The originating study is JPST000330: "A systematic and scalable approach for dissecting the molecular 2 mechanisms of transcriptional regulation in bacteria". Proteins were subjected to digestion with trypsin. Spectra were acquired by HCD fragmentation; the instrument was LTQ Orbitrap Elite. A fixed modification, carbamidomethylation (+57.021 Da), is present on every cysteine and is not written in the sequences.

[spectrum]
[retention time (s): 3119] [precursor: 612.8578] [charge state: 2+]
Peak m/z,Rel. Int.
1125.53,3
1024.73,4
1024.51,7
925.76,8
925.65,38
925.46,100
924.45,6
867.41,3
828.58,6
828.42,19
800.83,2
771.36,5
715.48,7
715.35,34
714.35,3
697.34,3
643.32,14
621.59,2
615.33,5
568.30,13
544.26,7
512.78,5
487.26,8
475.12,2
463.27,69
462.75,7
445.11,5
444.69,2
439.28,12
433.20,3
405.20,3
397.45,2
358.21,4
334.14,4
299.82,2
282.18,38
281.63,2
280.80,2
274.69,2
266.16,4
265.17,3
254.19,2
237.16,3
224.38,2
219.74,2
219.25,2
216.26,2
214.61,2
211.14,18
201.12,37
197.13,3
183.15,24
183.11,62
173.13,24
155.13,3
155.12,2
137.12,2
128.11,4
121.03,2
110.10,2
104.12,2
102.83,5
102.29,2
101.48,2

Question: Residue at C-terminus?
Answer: Lysine, K.

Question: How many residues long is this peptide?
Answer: 11 residues in total.

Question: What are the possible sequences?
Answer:
- VTVPLFEGVQK[+8.0142] (0.99)

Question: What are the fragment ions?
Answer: {"y1-H2O": 137.12, "y1": 155.13, "a2": 173.13, "b2-H2O": 183.11, "PL-CO internal": 183.15, "VP internal": 197.13, "b2": 201.12, "PL internal": 211.14, "y2-H2O": 265.17, "y2-NH3": 266.16, "b3-H2O": 282.18, "FEG internal": 334.14, "PLF internal": 358.21, "y4": 439.28, "y8^2": 463.27, "PLFE internal": 487.26}

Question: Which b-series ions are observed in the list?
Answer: b2.

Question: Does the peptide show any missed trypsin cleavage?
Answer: It has none.

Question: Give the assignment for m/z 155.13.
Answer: Peak at m/z 155.13, assigned y1: the last residue (K), charge 1+.

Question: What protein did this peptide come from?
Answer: Thiol:disulfide interchange protein DsbA (dsbA, P0AEG5), residues 107 to 117.